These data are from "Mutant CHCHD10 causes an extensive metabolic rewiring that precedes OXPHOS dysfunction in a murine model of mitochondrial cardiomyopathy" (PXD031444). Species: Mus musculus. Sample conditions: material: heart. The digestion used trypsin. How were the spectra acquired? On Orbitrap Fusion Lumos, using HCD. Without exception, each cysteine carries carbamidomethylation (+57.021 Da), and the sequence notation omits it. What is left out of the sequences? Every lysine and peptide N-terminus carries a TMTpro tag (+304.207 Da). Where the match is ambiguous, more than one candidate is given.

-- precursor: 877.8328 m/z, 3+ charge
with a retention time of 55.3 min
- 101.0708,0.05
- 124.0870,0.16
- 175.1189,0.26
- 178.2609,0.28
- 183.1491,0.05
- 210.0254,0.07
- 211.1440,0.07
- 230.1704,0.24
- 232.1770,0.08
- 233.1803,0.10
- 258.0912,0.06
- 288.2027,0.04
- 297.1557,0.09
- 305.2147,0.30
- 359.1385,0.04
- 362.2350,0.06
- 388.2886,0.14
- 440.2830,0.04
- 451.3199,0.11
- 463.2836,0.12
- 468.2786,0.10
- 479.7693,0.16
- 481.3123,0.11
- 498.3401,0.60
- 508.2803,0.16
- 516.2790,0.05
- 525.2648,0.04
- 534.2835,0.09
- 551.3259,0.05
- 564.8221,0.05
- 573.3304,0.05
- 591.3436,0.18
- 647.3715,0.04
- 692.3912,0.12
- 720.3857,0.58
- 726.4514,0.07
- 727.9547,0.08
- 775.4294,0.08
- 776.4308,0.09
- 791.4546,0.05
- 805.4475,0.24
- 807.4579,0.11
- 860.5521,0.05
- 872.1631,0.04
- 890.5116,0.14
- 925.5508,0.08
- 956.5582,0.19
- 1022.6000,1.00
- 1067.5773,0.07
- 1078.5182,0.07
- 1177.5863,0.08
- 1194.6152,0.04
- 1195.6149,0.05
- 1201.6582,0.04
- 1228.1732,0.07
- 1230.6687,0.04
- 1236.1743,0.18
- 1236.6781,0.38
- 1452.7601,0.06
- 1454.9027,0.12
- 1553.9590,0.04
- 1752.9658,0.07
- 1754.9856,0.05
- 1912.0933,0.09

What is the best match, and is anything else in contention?
GTQEPCTVKPAQVEPLLR
Probability: 99%

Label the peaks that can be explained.
1022.60 (y(9)) | 498.34 (y(4)) | 720.39 (b(4)) | 305.21 (tag ion) | 175.12 (y(1)) | 805.45 (b(9)(2+)) | 956.56 (y(14)(2+)) | 591.34 (b(3)) | 890.51 (int(PCTVK)) | 463.28 (b(2)) | 692.39 (a(4)) | 1454.90 (y(10)) | 481.31 (y(4)-NH3) | 297.16 (int(PAQ)) | 1912.09 (y(14)) | 1177.59 (b(8)) | 727.95 (y(10)(2+)) | 925.55 (y(8)) | 211.14 (int(PL)) | 1078.52 (b(7)) | 1067.58 (b(14)(2+)) | 726.45 (y(6)) | 362.24 (b(1)) | 258.09 (int(PC)) | 183.15 (int(PL-CO)) | 101.07 (Imm-Q) | 573.33 (b(3)-H2O) | 288.20 (y(2)) | 359.14 (int(PCT)) | 525.26 (int(PAQVE)) | 872.16 (precursor-NH3(3+)) | 1553.96 (y(11))

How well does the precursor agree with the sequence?
Error in ppm: +2.1 (calculated m/z 877.8310).

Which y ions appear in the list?
y1, y2, y4, y6, y8, y9, y10, y11 and y14.